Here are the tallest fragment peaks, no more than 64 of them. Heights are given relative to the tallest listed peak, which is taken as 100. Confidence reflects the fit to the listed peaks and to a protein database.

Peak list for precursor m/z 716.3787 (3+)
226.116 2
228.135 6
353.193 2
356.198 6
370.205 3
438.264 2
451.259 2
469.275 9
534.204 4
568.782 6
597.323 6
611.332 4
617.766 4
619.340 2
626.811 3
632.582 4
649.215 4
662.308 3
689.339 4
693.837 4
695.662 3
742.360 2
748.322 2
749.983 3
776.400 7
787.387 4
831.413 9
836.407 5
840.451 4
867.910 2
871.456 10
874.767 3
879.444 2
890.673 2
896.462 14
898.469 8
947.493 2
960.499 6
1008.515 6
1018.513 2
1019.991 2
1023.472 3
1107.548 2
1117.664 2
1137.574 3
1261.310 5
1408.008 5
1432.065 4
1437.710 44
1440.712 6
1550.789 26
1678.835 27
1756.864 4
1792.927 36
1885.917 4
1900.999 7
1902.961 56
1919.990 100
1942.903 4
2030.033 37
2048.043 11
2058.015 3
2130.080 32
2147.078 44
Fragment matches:
y8	871.456
y9 +H	1008.515
y13	1437.710
y14 +I	1550.789
y15 +Q	1678.835
y16 2+ +L	896.462
y17 +Q	1919.990
y17 2+	960.499
y18 +Q	2048.043
b2 +VQ	228.135
b3 +Q	356.198
b4 +L	469.275
y15-NH3 2+	831.413
y17-NH3	1902.961
y18-H2O	2030.033
b4-H2O	451.259
internal QQL	370.205
Sequence: VQQLQISVDQHGDNLKNT(-h2o)K
Estimated confidence: long shot
Other contenders: VQQLQISVDQHGD(-h2o)NLKNTK - long shot
The doubt is over which residue is modified.

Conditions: Sample organism: Homo sapiens. Digested with trypsin. Data acquired on timsTOF Pro 2.